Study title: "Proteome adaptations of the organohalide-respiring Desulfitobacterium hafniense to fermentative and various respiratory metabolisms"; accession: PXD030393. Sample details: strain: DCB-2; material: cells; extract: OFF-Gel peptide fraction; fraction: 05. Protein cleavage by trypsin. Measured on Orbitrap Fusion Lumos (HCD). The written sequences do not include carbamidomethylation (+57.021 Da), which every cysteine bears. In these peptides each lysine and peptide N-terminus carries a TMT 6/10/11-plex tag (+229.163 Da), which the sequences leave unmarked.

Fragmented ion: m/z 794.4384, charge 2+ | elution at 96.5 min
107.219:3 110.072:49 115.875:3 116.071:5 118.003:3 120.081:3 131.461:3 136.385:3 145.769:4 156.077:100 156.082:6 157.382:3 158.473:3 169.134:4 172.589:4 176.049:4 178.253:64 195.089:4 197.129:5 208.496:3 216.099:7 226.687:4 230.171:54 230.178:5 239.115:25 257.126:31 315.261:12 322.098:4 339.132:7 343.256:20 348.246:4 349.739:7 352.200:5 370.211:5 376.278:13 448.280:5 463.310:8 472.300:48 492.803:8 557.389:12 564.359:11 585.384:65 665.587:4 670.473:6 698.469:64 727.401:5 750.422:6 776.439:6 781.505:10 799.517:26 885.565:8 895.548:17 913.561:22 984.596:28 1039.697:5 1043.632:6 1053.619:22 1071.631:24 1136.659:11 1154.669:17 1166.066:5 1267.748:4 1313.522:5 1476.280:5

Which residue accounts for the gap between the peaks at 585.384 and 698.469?
Gap: 113.085 | Match: leucine or isoleucine (L/I) | Residue mass: 113.084

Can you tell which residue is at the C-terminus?
It is histidine (H).

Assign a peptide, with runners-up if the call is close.
- IEIITNASM(ox)LTH | 0.99

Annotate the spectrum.
156.077 -> y1, 585.384 -> b3, 698.469 -> b4, 230.171 -> intact tag, 110.072 -> imm H, 472.300 -> b2, 257.126 -> y2, 984.596 -> b7, 799.517 -> b5, 239.115 -> y2-H2O, 1071.631 -> b8, 913.561 -> b6, 1053.619 -> b8-H2O, 343.256 -> b1, 895.548 -> b6-H2O, 1154.669 -> b9-CH4SO, 557.389 -> a3, 315.261 -> a1, 781.505 -> b5-H2O, 885.565 -> a6, 216.099 -> int TN, 1043.632 -> a8, 670.473 -> a4, 352.200 -> y3-H2O, 370.211 -> y3, 1267.748 -> b10-CH4SO